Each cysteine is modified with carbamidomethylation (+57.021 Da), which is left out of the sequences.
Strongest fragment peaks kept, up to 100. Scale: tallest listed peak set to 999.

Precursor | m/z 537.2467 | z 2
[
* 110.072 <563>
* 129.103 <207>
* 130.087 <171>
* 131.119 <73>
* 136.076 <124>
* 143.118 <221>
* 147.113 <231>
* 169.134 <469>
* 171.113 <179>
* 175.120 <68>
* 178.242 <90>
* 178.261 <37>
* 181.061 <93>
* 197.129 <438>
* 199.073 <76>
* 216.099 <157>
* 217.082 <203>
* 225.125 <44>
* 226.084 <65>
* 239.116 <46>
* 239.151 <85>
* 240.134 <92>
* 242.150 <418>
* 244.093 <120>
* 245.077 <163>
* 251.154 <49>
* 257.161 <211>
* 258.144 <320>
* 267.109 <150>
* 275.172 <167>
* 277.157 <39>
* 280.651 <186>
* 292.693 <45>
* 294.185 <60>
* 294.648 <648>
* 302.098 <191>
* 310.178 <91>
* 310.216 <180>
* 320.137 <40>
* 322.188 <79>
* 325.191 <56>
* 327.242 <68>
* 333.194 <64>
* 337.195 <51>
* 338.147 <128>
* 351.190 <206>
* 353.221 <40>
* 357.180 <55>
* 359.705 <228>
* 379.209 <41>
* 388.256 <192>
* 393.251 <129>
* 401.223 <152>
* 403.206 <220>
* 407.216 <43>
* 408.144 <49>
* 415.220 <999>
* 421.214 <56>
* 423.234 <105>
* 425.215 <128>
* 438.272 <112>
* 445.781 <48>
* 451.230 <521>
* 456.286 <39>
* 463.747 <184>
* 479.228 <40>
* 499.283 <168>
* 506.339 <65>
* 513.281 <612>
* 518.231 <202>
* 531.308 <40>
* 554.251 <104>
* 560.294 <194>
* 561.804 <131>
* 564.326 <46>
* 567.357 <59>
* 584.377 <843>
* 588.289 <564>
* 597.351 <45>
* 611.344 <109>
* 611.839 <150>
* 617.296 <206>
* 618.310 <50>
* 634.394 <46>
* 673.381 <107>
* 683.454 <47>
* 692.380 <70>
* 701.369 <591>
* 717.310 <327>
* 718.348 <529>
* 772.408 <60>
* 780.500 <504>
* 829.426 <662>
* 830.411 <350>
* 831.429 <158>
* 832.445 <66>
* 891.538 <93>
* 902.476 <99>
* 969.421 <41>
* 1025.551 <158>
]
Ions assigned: 136.08 -> Imm-Y, 175.12 -> y1, 217.08 -> a2, 245.08 -> b2, 302.10 -> b3, 351.19 -> y5++, 415.22 -> y7++, 425.22 -> y3, 701.37 -> y5, 772.41 -> y6, 829.43 -> y7
Sequence: DEGAYIYSR
Posterior probability: 60%
Alternatives: NELYDEYK, probability 10%; another sequence or form, probability 30%
Probable co-eluting peptide: HEALHLQPVPVIQK (3+), giving 147.11 -> y1, 267.11 -> b2, 275.17 -> y2, 338.15 -> b3, 388.26 -> y3, 451.23 -> b4, 588.29 -> b5, 683.45 -> y6, 780.50 -> y7

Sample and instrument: Sample from Moorella thermoacetica ATCC 39073. The sample: strain: ATCC 39073. Proteins were proteolysed with trypsin. Instrument = Orbitrap Fusion Lumos; fragmentation = HCD.